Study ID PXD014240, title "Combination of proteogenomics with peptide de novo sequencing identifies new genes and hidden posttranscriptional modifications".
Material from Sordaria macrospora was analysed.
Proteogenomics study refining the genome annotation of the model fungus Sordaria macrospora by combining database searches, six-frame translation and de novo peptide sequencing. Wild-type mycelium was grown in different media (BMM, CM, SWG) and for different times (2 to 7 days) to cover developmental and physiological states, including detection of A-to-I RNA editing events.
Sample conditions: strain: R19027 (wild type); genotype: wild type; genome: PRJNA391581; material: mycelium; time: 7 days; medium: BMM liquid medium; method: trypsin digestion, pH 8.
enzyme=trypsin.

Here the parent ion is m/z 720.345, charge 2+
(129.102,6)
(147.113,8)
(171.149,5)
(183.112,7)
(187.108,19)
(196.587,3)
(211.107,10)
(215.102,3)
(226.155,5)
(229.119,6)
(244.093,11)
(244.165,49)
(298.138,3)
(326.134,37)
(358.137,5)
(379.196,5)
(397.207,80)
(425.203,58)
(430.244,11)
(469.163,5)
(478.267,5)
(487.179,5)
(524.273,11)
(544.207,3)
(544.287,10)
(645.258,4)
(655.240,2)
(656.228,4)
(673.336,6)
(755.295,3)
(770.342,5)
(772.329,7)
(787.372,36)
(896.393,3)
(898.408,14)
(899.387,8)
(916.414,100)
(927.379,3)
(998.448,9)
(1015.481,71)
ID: [Glu->pyro-Glu]-EVDVVENENWPK (confidence 0.75); alternatively something unlisted (confidence 0.25)
Interpreted peaks:
129.102	y1-H2O
147.113	y1
183.112	a2
187.108	int VD-CO
211.107	b2
215.102	int VD
226.155	y2-H2O
229.119	int VE
244.093	int EN
244.165	y2
298.138	a3
326.134	b3
358.137	int NEN
397.207	a4
425.203	b4
430.244	y3
487.179	int ENEN
524.273	b5
544.287	y4
673.336	y5
770.342	y6-NH3
787.372	y6
896.393	b8
898.408	y7-H2O
899.387	y7-NH3
916.414	y7
998.448	y8-NH3
1015.481	y8